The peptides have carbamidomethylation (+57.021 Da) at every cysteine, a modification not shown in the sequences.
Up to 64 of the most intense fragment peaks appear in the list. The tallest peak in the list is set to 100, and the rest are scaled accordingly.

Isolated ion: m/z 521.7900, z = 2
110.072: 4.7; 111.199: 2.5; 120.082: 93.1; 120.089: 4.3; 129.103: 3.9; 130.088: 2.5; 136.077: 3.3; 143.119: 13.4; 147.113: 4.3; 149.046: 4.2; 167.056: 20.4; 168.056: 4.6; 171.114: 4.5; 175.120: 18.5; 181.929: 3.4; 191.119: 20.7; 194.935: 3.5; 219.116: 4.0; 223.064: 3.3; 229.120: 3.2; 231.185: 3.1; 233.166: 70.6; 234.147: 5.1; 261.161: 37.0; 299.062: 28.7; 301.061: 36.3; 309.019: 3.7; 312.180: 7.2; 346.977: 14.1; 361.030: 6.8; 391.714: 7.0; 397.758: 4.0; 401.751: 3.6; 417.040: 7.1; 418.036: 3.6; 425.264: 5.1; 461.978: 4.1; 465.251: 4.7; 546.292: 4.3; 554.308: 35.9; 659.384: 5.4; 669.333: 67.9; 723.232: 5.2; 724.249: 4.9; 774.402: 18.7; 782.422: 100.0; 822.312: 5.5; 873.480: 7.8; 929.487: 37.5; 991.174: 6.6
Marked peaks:
- 175.120: y1
- 312.180: y2
- 425.264: y3
- 554.308: y4
- 669.333: y5
- 782.422: y6
- 391.714: y6^2
- 929.487: y7
- 465.251: y7^2
- 261.161: b2
- 233.166: a2
- 229.120: internal ID
- 110.072: imm. H
- 120.082: imm. F
Proposed peptide: LFIDEIHR - 99%
Modified residues: none | Chemical formula: C48H75N13O13 | Theoretical neutral mass: 1041.5607 Da | Precursor error: +4.5 ppm | Bonds covered: 7 of 7 | Protein match: ATPase WRNIP1 (WRNIP1, Q96S55) | Protein positions: 325-332 | Order taken from the database: none

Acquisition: The sample analysed here came from Homo sapiens. Fragmentation: HCD.